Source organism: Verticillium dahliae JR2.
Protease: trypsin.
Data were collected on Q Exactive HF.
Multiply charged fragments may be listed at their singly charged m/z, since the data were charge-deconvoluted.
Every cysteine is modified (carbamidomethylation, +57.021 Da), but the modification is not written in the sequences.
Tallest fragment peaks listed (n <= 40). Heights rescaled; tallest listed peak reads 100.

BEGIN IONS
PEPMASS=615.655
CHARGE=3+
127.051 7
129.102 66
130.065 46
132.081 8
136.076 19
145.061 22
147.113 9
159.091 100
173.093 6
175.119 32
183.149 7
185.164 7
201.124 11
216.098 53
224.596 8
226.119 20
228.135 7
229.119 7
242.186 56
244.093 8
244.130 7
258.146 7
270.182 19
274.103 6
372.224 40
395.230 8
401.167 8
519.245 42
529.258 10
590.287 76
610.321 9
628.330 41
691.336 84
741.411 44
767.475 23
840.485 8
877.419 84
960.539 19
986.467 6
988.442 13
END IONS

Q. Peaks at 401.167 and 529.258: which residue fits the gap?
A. gap=128.091; residue=lysine (K); residue mass=128.095

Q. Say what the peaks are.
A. y_1 +R 175.12, y_4 +NTE 519.25, y_5 +A 590.29, y_6 +T 691.34, y_7 +W 877.42, b_4 401.17, b_5 +K 529.26, b_6 +V 628.33, b_7 +I 741.41, b_8 +V 840.49, y_8-NH3 988.44, b_6-H2O 610.32, a_2 145.06, a_3 258.15, int(TA) 173.09, int(LD-CO) 201.12, int(NT) 216.10, int(VQ) 228.14, int(LD) 229.12, int(DK) 244.13, Imm-W 159.09

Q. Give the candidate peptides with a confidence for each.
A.
1. N[Deamidated]GLDKVIVQWTANTER (95%)

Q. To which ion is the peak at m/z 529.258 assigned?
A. mz=529.258; ion=b_5; description=the first 5 residues (NGLDK), charge 1+